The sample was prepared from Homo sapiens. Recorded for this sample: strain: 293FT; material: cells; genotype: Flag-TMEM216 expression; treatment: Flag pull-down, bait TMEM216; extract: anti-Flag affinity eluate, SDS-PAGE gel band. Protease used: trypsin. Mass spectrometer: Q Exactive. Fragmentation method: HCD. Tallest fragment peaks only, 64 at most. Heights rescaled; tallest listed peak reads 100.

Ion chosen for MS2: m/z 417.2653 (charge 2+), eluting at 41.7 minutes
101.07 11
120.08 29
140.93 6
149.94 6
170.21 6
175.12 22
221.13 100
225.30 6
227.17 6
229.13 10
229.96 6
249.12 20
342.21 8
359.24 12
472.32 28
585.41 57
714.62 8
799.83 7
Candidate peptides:
#1 TFLLLAR | 0.95
Modified residues: none | Elemental formula: C40H68N10O9 | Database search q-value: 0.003 | Species: Homo sapiens | Observed mass: 832.516 Da | Residues whose order the peaks leave open: T1-F2, L5-A6
Ion assignments: 175.12 [y1]; 359.24 [y3]; 472.32 [y4]; 585.41 [y5]; 249.12 [b2]; 229.13 [y2-NH3]; 342.21 [y3-NH3]; 221.13 [a2]; 227.17 [int(LL)]; 120.08 [F immonium]